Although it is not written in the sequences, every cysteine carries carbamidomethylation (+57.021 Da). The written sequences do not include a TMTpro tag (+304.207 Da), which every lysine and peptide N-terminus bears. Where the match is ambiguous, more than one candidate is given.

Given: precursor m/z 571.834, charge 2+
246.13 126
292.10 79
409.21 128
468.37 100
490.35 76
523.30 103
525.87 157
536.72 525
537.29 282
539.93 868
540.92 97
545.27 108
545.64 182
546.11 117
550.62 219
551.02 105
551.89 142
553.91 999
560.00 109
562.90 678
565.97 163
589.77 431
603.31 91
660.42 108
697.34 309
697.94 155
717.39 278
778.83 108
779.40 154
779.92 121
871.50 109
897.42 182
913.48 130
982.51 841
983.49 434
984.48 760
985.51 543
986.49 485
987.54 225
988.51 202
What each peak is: b(2) = 490.35 | b(3) = 603.31 | b(4) = 660.42 | b(5) = 717.39 | b(7) = 871.50 | y(4)-NH3 = 409.21 | y(6)-NH3 = 523.30 | p-H2O++ = 562.90
Proposed sequence: GQLGGPGPR
Reliability: 99%
Alternatives: n/a
Mods: only the fixed ones | Matched intensity: 14% | Cleavages seen: 5 of 8 | From protein: Putative glycogen debranching enzyme N-terminal domain-containing protein (KY5_5949, A0A291QHH0) | Neutral mass: 1141.653 Da | Order not shown by the fragments: G1-Q2, P6-G7, P8-R9

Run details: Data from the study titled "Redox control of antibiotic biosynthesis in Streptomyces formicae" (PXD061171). The sample under study is from Streptomyces formicae. The proteins were cleaved with trypsin. For these measurements the instrument was Orbitrap Eclipse and fragmentation was done by CID. Fragment masses are of low resolution, good to about 0.5 m/z.